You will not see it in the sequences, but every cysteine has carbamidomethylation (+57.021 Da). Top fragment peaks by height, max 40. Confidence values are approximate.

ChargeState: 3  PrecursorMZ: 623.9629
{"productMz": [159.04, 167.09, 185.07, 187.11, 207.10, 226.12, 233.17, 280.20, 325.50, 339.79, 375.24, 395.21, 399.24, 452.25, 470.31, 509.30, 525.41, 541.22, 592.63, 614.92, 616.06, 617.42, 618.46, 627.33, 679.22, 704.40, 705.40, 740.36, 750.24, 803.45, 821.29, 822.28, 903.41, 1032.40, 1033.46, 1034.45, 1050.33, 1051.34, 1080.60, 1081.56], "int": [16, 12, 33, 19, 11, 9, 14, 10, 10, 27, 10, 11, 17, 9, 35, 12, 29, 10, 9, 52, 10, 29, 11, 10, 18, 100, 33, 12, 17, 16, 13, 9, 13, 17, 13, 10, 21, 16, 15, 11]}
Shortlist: no peptide assigned
Observed mass: 1868.867 Da

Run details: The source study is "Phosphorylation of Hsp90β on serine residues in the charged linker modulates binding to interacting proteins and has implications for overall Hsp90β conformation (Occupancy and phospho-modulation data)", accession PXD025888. The sample was sourced from Homo sapiens. Acquisition instrument: Orbitrap Fusion. Fragments were measured at unit resolution, so match them within 0.5 m/z.